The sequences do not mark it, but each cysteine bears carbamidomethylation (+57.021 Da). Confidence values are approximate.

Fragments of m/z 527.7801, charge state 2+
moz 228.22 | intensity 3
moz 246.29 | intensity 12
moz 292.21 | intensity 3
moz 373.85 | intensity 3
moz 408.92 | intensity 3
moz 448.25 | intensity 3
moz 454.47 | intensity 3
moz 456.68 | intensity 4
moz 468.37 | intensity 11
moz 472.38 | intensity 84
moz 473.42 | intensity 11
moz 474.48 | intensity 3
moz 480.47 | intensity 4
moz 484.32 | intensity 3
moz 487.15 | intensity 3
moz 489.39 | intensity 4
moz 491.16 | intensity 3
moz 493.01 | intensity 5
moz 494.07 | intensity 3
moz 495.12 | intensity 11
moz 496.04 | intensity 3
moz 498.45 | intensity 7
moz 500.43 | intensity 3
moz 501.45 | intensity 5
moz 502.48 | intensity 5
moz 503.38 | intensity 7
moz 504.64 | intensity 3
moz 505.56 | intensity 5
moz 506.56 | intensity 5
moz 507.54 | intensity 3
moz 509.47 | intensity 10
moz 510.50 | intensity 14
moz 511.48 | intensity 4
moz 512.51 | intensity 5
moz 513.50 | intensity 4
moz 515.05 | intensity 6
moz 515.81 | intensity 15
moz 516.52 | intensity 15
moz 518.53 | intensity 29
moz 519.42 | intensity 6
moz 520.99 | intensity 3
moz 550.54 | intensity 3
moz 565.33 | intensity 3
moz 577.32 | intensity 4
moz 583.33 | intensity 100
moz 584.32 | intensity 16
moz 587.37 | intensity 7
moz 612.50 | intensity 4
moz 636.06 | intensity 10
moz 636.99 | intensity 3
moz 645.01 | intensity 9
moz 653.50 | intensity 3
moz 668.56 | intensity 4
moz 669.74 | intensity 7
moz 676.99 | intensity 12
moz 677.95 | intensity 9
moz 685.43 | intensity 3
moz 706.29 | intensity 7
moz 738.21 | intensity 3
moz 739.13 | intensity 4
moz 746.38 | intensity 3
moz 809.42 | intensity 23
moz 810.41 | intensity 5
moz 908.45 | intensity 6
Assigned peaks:
246.29 y2
472.38 y4
587.37 y5
468.37 b4
583.33 b5
809.42 b7
908.45 b8
685.43 y6-NH3
565.33 b5-H2O
473.42 y4 13C
584.32 b5 13C
810.41 b7 13C
Peptide matches:
* RPVDDPEVK: fairly confident
Modified residues: none
Chemical formula: C45H75N13O16
Mass error: +0.2 ppm
Backbone bonds with an ion: 4 of 8
Stretches of unproven order: R1-D4, P6-E7

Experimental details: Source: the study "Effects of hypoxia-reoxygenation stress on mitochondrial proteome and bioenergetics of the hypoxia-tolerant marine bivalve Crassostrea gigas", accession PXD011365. Sample species: Magallana gigas. Proteins were cut into peptides with trypsin. The fragment scans are low resolution (about ±0.5 m/z).